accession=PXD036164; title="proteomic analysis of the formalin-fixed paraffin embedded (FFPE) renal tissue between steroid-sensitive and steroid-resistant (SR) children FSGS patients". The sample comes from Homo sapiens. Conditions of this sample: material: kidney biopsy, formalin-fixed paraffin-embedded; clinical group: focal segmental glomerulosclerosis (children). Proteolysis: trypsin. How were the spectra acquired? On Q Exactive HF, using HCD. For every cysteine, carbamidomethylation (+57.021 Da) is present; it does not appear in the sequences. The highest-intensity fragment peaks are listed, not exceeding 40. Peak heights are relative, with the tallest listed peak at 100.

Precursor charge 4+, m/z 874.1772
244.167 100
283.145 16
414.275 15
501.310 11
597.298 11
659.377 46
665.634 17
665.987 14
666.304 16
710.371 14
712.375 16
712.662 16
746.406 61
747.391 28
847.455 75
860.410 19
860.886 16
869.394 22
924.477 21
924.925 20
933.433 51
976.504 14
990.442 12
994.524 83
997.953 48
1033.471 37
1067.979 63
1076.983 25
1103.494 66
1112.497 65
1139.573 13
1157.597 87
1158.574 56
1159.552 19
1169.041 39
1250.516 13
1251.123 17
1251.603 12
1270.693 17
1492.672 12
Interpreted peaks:
mz,ion
244.167,y2 +PK
414.275,y4 +GL
501.310,y5 +S
659.377,y7 +GT
746.406,y8 +S
847.455,y9 +T
994.524,y10 +F
1157.597,y11 +Y
1270.693,y12 +I
1492.672,b13
869.394,b16^2 +TGS
933.433,b17^2 +Q
997.953,b18^2 +E
665.634,b18^3
1033.471,b19^2 +A
1076.983,b20^2 +S
1112.497,b21^2 +A
1169.041,b22^2 +I
976.504,y10-18
1139.573,y11-18
860.886,b16-17^2
924.925,b17-17^2
1067.979,b20-18^2
1103.494,b21-18^2
Best match: LLNEASTTHHCVETGSQEASAIYFTSGTSGLPK
Confidence: 0.90
Elemental formula: C149H233N41O54S
Calculated monoisotopic mass: 3492.6467 Da
Bonds covered: 15 of 32
Neutral mass: 3492.680 Da
Order not shown by the fragments: L1-E13, T14-S16, G27-T28, G30-L31, P32-K33